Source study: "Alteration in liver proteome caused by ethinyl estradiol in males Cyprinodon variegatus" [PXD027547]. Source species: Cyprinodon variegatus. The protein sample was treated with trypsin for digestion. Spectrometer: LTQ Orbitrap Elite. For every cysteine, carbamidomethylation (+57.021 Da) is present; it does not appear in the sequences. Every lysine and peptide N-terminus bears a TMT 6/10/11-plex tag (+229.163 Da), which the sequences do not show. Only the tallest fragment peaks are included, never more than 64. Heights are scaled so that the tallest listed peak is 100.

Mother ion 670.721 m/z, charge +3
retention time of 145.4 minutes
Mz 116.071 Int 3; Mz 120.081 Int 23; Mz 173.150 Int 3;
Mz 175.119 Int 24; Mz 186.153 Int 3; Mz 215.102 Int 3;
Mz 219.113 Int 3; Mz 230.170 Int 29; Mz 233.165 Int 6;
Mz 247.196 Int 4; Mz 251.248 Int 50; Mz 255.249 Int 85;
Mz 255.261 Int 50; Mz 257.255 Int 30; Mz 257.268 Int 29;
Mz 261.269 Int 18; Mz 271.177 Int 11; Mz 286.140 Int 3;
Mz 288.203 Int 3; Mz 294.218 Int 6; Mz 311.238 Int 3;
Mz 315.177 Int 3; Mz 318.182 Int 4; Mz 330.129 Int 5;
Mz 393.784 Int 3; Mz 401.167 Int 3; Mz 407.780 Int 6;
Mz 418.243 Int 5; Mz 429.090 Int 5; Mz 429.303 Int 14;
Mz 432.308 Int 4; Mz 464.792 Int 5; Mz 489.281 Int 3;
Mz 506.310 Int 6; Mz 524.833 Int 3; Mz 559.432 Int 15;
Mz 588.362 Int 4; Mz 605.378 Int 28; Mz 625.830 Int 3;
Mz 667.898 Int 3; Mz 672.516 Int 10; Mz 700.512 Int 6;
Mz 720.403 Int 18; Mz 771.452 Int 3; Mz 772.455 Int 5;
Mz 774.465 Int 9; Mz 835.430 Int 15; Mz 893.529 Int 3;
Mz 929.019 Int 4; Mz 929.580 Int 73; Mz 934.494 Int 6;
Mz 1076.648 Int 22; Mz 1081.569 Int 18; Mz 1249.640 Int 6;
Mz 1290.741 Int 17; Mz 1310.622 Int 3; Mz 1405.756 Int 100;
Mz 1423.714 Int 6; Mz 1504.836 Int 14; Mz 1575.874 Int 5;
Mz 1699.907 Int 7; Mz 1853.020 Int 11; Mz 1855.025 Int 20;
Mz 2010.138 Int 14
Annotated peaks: 175.119 y1 +R; 288.203 y2 +I; 506.310 y4 +AF; 605.378 y5 +V; 720.403 y6 +D; 835.430 y7 +D; 934.494 y8 +V; 1081.569 y9 +F; 1310.622 y11 +ND; 1423.714 y12 +L; 294.218 b1²⁺ +K; 700.512 b2 +L; 407.780 b3²⁺ +N; 929.580 b4 +D; 1076.648 b5 +F; 588.362 b6²⁺ +V; 1290.741 b7 +D; 1405.756 b8 +D; 1504.836 b9 +V; 1575.874 b10 +A; 271.177 y2-NH3; 418.243 y3-NH3; 489.281 y4-NH3; 559.432 a1; 672.516 a2; 2010.138 p; 215.102 internal VD; 219.113 internal AF; 286.140 internal DVA; 318.182 internal VAF; 330.129 internal VDD; 401.167 internal DDVA; 120.081 imm. F; 230.170 cleaved tag
Best match: KLNDFVDDVAFIR
Confidence: very strong
Mods: only the fixed ones | Calculated monoisotopic mass: 2009.1352 Da | Cleavages seen: 12 of 12 | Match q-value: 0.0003 | Source protein: Alpha-1,4 glucan phosphorylase (A0A3Q2CIL7) | Taxon: Cyprinodon variegatus | Order not fixed by the main ion series: none